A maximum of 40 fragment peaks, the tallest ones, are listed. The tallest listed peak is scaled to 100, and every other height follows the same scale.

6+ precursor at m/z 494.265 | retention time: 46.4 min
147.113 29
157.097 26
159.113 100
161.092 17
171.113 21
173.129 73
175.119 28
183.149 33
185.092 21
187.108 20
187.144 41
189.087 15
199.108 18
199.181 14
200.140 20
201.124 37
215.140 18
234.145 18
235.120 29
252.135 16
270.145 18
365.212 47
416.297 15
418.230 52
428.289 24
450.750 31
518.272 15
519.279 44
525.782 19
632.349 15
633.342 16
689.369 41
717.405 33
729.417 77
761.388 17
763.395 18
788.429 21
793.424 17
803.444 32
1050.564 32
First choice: VTSVGNPTAKPHSVPSHTLPSHPITPSSK - fairly high
Modifications: none | Backbone bonds with an ion: 9 of 28 | Protein match: Rho guanine nucleotide exchange factor 7 (ARHGEF7, A0A5F5PNE0) | Protein positions: 558-586 | Measured neutral mass: 2959.546 Da | Order not fixed by the main ion series: V1-T2, S3-V14, P15-L19, P20-H22, P23-I24
Fragment assignments:
  159.113 int. SV-CO
  729.417 y7
  173.129 a2
  418.230 y4
  365.212 y7^2
  519.279 y5
  187.144 int. TL-CO
  201.124 b2
  1050.564 y10
  235.120 int. PH
  147.113 y1
  157.097 int. VG
  171.113 int. PT-CO
  185.092 int. PS
  187.108 int. SV
  200.140 int. AK
  525.782 y10^2
  215.140 int. TL
  199.108 int. PT
  270.145 b3-H2O
  234.145 y2
  161.092 y3^2
  793.424 y15^2
  632.349 int. PTAKPH
  189.087 int. TS
  518.272 b11-NH3^2

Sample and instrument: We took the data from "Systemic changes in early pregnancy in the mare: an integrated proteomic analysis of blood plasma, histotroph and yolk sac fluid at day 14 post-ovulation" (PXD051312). The analysed material came from Equus caballus. Digestion was done with trypsin. Fragmentation by HCD.